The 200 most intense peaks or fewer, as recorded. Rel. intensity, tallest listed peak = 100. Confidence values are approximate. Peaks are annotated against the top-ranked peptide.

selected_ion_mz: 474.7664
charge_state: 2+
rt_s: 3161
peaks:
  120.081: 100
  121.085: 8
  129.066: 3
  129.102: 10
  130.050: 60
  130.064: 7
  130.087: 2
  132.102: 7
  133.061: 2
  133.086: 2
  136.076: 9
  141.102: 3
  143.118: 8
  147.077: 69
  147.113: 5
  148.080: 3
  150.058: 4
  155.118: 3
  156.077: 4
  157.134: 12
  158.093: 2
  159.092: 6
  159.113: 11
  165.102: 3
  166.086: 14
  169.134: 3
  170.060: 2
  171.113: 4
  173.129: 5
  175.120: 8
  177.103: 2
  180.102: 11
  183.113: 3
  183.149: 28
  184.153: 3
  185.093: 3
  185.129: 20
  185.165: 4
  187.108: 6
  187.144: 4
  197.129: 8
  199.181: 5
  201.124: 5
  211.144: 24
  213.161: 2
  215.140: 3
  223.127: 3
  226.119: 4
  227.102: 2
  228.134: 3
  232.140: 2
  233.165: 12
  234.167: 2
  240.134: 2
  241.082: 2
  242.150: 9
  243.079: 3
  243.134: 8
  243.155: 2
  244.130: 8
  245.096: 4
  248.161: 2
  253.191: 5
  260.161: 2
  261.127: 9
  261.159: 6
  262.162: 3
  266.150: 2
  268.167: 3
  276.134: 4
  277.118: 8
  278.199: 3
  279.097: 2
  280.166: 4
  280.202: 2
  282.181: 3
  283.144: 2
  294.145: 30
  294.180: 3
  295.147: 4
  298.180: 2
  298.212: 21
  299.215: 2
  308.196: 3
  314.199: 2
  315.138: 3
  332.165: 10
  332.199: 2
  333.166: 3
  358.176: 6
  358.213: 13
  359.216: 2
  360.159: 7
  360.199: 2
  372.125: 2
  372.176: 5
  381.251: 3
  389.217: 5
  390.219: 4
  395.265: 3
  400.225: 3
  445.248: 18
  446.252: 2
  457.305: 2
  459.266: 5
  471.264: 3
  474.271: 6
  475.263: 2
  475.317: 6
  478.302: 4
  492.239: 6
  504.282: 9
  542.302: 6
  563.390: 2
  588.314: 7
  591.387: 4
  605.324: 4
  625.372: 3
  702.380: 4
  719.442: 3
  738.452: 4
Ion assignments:
147.077  y1+
294.145  y2+
504.282  y4+
185.129  b2+
298.212  b3+
445.248  b4+
542.302  b5+
129.066  y1-H2O+
130.050  y1-NH3+
276.134  y2-H2O+
277.118  y2-NH3+
389.217  y3-H2O+
280.202  b3-H2O+
381.251  b4-CH4SO+
478.302  b5-CH4SO+
591.387  b6-CH4SO+
738.452  b7-CH4SO+
157.134  a2+
183.149  int PL-CO
211.144  int PL
233.165  int LF-CO
245.096  int M[Oxidation]P
261.127  int LM[Oxidation]
261.159  int LF
332.165  int ALM[Oxidation]
358.213  int PLF
471.264  int LM[Oxidation]PL
120.081  Imm-F
121.085  Imm-F iso1
148.080  y1+ iso1
184.153  int PL-CO iso1
234.167  int LF-CO iso1
295.147  y2+ iso1
299.215  b3+ iso1
333.166  int ALM[Oxidation] iso1
359.216  int PLF iso1
446.252  b4+ iso1
Likeliest peptide: IALM[Oxidation]PLFQ
Confidence: firm
Chemical formula: C45H73N9O11S | Monoisotopic mass: 947.5150 Da | Precursor error: +3.4 ppm | Explained intensity: 59% | Taxon: Mus musculus | Measured neutral mass: 947.518 Da

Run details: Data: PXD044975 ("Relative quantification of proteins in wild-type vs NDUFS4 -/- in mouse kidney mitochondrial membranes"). Origin (species): Mus musculus. The digesting enzyme was trypsin. Acquisition details: instrument Q Exactive HF, fragmentation HCD.